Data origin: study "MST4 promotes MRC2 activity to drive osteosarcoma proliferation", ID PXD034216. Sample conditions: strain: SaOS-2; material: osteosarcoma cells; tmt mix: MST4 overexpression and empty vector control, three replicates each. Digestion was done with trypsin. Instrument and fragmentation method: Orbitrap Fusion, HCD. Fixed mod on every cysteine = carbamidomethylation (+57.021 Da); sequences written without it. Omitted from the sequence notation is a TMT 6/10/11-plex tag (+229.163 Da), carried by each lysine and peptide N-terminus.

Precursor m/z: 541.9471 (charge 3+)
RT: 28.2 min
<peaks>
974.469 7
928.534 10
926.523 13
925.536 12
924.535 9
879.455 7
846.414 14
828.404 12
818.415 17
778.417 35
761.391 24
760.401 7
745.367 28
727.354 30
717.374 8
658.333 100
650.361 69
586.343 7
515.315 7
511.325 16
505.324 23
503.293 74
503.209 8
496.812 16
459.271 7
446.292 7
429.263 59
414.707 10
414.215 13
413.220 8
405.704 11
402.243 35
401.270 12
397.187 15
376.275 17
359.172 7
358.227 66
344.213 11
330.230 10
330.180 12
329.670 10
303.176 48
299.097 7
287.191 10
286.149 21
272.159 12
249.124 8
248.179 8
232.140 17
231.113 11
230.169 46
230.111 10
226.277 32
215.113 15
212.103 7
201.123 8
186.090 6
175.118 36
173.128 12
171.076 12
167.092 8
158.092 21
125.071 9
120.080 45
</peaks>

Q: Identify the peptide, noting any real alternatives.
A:
1. GAANDSTQFTVAGR (confidence 0.99)

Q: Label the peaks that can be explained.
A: 120.08: immonium F, 158.09: y1-NH3, 173.13: int(TV-CO), 175.12: y1, 201.12: int(TV), 212.10: int(TQ-H2O), 215.11: y2-NH3, 230.11: int(TQ), 230.17: whole tag, 231.11: int(FT-H2O), 232.14: y2, 249.12: int(FT), 272.16: int(TVA), 286.15: y3-NH3, 287.19: b1, 303.18: y3, 330.23: a2, 358.23: b2, 401.27: a3, 402.24: y4, 429.26: b3, 503.29: y5, 650.36: y6, 658.33: b5, 717.37: a6, 727.35: b6-H2O, 745.37: b6, 760.40: y7-H2O, 761.39: y7-NH3, 778.42: y7, 818.42: a7, 828.40: b7-H2O, 846.41: b7, 879.46: y8, 974.47: b8

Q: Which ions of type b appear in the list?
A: b1, b2, b3, b5, b6, b7 and b8.

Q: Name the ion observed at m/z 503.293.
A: At m/z 503.293: y5, corresponding to the last 5 residues (TVAGR), charge 1+.

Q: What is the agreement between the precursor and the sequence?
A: Calculated m/z 541.9478 implies an error of -1.3 ppm.

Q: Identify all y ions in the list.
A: y1, y2, y3, y4, y5, y6, y7 and y8.